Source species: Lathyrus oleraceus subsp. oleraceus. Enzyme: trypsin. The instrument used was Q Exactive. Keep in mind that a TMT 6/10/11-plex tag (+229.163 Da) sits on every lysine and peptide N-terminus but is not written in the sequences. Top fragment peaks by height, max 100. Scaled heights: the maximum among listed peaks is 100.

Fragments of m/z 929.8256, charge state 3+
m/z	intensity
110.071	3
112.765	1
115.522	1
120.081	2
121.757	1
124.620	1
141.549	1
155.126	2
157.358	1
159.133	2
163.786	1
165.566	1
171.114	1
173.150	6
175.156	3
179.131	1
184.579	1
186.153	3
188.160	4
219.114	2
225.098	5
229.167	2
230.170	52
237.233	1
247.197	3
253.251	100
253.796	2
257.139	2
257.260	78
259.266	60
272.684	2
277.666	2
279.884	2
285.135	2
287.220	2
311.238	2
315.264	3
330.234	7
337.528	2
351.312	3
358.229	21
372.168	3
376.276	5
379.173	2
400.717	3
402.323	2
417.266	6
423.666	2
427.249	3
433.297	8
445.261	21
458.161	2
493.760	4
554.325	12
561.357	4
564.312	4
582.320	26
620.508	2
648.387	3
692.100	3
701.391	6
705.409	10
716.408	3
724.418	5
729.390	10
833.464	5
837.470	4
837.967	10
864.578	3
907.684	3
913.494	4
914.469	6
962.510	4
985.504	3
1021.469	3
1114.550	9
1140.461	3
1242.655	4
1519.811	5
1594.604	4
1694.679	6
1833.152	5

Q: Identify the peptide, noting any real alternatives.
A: QSHFANAEPEQKEQGSQGK (0.99)

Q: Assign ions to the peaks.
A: 376.276 -> y1, 433.297 -> y2, 561.357 -> y3, 648.387 -> y4, 705.409 -> y5, 833.464 -> y6, 962.510 -> y7, 724.418 -> y9^2, 837.470 -> y11^2, 358.229 -> b1, 445.261 -> b2, 582.320 -> b3, 729.390 -> b4, 400.717 -> b5^2, 914.469 -> b6, 985.504 -> b7, 1114.550 -> b8, 427.249 -> b2-18, 564.312 -> b3-18, 330.234 -> a1, 417.266 -> a2, 554.325 -> a3, 701.391 -> a4, 372.168 -> SHF internal, 110.071 -> imm H, 120.081 -> imm F, 230.170 -> intact tag

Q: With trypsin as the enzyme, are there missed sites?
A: 1, on the C-terminal side of K12.

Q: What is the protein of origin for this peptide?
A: Convicilin (cvc, Q9M3X6, Pisum sativum), residues 583 to 601.

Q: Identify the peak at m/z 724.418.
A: At m/z 724.418 the ion is y9^2, which denotes the last 9 residues (QKEQGSQGK), charge 2+.